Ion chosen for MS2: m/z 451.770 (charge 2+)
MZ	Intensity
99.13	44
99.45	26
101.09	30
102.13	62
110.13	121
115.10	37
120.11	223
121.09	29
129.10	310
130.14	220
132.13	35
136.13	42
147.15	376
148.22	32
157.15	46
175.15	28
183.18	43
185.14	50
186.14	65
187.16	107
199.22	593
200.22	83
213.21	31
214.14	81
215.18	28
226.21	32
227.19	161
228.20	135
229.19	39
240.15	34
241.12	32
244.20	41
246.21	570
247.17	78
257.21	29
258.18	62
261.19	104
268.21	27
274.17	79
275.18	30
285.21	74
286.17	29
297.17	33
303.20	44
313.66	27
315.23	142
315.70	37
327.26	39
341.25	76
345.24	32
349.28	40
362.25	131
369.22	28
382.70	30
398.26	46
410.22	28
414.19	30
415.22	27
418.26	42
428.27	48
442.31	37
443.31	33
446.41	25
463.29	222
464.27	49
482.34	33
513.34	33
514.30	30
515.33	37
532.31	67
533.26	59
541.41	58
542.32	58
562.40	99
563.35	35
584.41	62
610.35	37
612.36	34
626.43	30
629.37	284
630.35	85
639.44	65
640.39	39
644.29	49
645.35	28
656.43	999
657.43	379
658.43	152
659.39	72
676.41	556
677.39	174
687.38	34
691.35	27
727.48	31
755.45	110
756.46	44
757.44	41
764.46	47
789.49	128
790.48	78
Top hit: IINVTTNK, very strong, 99%
Elemental formula: C39H71N11O13; Theoretical neutral mass: 901.5233 Da; Source protein: Coenzyme A biosynthesis bifunctional protein CoaBC (coaBC, A9A2U0); Residues the ladder does not order: none
Peak annotations:
a(2)	199.22
y(6)	676.41
y(1)	147.15
y(1)-H2O	129.10
y(4)	463.29
y(6) iso1	677.39
b(2)	227.19
y(3)	362.25
y(7)	789.49
y(2)	261.19
y(5)	562.40
y(7) iso1	790.48
b(3)	341.25
b(5)	541.41
y(4) iso1	464.27
y(2)-NH3	244.20
y(5) iso1	563.35
y(3)-NH3	345.24

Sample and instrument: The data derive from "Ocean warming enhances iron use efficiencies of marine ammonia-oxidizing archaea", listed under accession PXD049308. Sample from Nitrosopumilus maritimus SCM1. Mid-exponential cells; proteins extracted by modified bead-beating method, trypsin digested; LC-MS/MS on Dionex nanoLC coupled to Thermo Orbitrap Fusion. Experimental condition: strain: SCM1; material: whole cells; medium: trace metal clean medium with 1 mM ammonia. The digesting enzyme was trypsin. Instrument | Orbitrap Fusion. Fragment masses are of low resolution, good to about 0.5 m/z.